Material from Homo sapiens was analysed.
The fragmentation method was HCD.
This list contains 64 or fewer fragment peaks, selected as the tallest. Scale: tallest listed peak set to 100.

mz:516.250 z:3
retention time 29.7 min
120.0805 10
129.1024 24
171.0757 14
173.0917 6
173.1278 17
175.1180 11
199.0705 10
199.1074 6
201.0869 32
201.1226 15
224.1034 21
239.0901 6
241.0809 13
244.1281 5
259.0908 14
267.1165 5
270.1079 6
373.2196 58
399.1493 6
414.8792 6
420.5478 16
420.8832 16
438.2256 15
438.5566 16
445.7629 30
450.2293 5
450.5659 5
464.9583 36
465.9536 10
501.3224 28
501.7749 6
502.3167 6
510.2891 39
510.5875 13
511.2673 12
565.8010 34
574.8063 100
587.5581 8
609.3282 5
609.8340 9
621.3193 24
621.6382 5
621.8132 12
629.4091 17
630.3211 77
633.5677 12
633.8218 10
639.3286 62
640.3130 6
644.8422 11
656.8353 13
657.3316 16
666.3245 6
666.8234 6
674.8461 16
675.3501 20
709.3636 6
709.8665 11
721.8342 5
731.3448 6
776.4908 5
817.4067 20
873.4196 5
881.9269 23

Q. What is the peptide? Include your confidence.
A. (pyro)-QSAEEENFKKPTR
ID confidence: strong

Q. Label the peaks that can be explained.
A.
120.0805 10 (immonium F)
129.1024 24 (?)
171.0757 14 (a2)
173.0917 6 (internal-AE-CO)
173.1278 17 (?)
175.1180 11 (y1)
199.0705 10 (b2)
199.1074 6 (internal-PT)
201.0869 32 (internal-AE)
201.1226 15 (?)
224.1034 21 (?)
239.0901 6 (?)
241.0809 13 (internal-EE-H2O)
244.1281 5 (?)
259.0908 14 (internal-EE)
267.1165 5 (?)
270.1079 6 (b3)
373.2196 58 (y3)
399.1493 6 (b4)
414.8792 6 (?)
420.5478 16 (?)
420.8832 16 (?)
438.2256 15 (?)
438.5566 16 (?)
445.7629 30 (y7++)
450.2293 5 (?)
450.5659 5 (?)
464.9583 36 (?)
465.9536 10 (?)
501.3224 28 (?)
501.7749 6 (y8-NH3++)
502.3167 6 (?)
510.2891 39 (y8++)
510.5875 13 (?)
511.2673 12 (?)
565.8010 34 (y9-H2O++)
574.8063 100 (y9++)
587.5581 8 (?)
609.3282 5 (?)
609.8340 9 (?)
621.3193 24 (?)
621.6382 5 (?)
621.8132 12 (?)
629.4091 17 (y5)
630.3211 77 (y10-H2O++)
633.5677 12 (?)
633.8218 10 (?)
639.3286 62 (y10++)
640.3130 6 (?)
644.8422 11 (?)
656.8353 13 (?)
657.3316 16 (?)
666.3245 6 (y11-NH3++)
666.8234 6 (y11-NH3++ isotope)
674.8461 16 (y11++)
675.3501 20 (y11++ isotope)
709.3636 6 (y12-H2O++)
709.8665 11 (?)
721.8342 5 (?)
731.3448 6 (?)
776.4908 5 (?)
817.4067 20 (?)
873.4196 5 (?)
881.9269 23 (?)

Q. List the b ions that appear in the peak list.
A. b2, b3 and b4.

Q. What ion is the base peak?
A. Identity of m/z 574.8063: y9++ - the last 9 residues (EENFKKPTR), charge 2+.

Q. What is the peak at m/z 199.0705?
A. Ion: b2. m/z: 199.0705. Corresponds to the first 2 residues (QS), charge 1+.

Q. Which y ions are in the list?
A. y1, y3, y5, y7, y8, y9, y10 and y11.